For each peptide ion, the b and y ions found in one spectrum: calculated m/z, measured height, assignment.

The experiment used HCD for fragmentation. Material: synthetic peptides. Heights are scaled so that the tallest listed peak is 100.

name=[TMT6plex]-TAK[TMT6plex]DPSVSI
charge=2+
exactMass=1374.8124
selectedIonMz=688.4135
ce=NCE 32
          peak            m/z    abundance %            ion
===========================================================
             1        874.540              4            b4+
             2        622.866             13           b8++
             3        579.350             22           b7++
             4        529.816             12           b6++
             5        502.287              4            y5+
             6        486.300              1           b5++
             7        437.774            100           b4++
             8        331.218              2            b1+
             9        219.134              2            y2+

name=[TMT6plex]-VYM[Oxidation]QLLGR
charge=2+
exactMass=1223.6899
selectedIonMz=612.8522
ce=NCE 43
          peak            m/z    abundance %            ion
===========================================================
             1        880.480              3            b5+
             2        767.396             14            b4+
             3        639.337             14            b3+
             4        586.367             19            y5+
             5        492.302             60            b2+
             6        458.309             13            y4+
             7        345.224             15            y3+
             8        329.239            100            b1+
             9        232.140             20            y2+
            10        175.119             83            y1+

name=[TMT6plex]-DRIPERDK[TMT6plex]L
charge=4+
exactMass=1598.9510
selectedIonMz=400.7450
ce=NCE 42
          peak            m/z    abundance %            ion
===========================================================
             1       1111.606              1            b7+
             2        840.478              3            b5+
             3        604.387             11            y3+
             4        556.307             15           b7++
             5        550.337              9           y7++
             6        501.298             12            b2+
             7        498.793              6           b6++
             8        493.795             67           y6++
             9        489.360             27            y2+
            10        445.269             13           y5++
            11        420.742             25           b5++
            12        419.261              6          y8+++
            13        380.748             14           y4++
            14        371.207             16          b7+++
            15        356.221              5           b4++
            16        345.197             56            b1+
            17        332.864              5          b6+++
            18        329.533              1          y6+++
            19        307.695             16           b3++
            20        251.153            100           b2++
            21        132.102             10            y1+

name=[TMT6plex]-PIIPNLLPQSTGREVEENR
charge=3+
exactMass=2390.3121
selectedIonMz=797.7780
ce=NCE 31
          peak            m/z    abundance %            ion
===========================================================
             1       1401.672              5           y12+
             2       1215.766              2            b9+
             3       1109.107             24          b18++
             4       1052.086             56          b17++
             5       1033.055              9          y18++
             6        990.655             23            b7+
             7        987.565             23          b16++
             8        976.513             23          y17++
             9        919.971            100          y16++
            10        877.571             24            b6+
            11        873.509              7          b14++
            12        871.445              2          y15++
            13        814.424              3          y14++
            14        808.988              5          b13++
            15        764.487             25            b5+
            16        757.882              3          y13++
            17        701.339             13          y12++
            18        646.315              7            y5+
            19        553.391             68            b3+
            20        547.247              2            y4+
            21        545.268              2           y9++
            22        494.744              2           y8++
            23        440.307             28            b2+
            24        418.204             19            y3+
            25        289.162             64            y2+
            26        175.119             19            y1+

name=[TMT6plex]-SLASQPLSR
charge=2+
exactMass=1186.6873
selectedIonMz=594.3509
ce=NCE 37
          peak            m/z    abundance %            ion
===========================================================
             1        926.551             10            b7+
             2        871.500             24            y8+
             3        813.467              3            b6+
             4        758.416             25            y7+
             5        716.414            100            b5+
             6        687.378             18            y6+
             7        600.346              6            y5+
             8        588.355             41            b4+
             9        501.323             44            b3+
            10        472.288             27            y4+
            11        430.286             26            b2+
            12        375.235              2            y3+
            13        344.193              1           y6++
            14        317.202             30            b1+
            15        262.151              9            y2+
            16        175.119             44            y1+

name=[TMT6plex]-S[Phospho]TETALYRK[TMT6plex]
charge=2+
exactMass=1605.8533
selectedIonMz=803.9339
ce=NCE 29
          peak            m/z    abundance %            ion
===========================================================
             1       1210.699             21            y8+
             2       1109.652              9            y7+
             3        980.609             26            y6+
             4        879.561             17            y5+
             5        808.524             17            y4+
             6        695.440             17            y3+
             7        627.259             12            b3+
             8        616.300             10           b8++
             9        605.853             50           y8++
            10        555.329              6           y7++
            11        532.377             13            y2+
            12        490.808             25           y6++
            13        440.284              9           y5++
            14        397.169             41            b1+
            15        376.276            100            y1+

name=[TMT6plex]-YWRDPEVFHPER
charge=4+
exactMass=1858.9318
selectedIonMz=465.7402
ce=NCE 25
          peak            m/z    abundance %            ion
===========================================================
             1       1322.673              1            b8+
             2       1175.605              2            b7+
             3       1076.536              1            b6+
             4        913.453              1            y7+
             5        784.410              3            y6+
             6        730.370             12           b9++
             7        685.342              5            y5+
             8        661.840            100           b8++
             9        588.306             38           b7++
            10        579.313              2            b2+
            11        563.270              1           y9++
            12        562.614              2         b11+++
            13        538.772             28           b6++
            14        538.273             12            y4+
            15        505.756             18           y8++
            16        487.249             18          b9+++
            17        474.250              1           b5++
            18        425.724             32           b4++
            19        401.214             90            y3+
            20        393.234              1            b1+
            21        392.709              3           y6++
            22        368.211              3           b3++
            23        343.174              2           y5++
            24        337.507              2          y8+++
            25        304.162              5            y2+
            26        269.640              9           y4++
            27        201.111             26           y3++
            28        175.119             12            y1+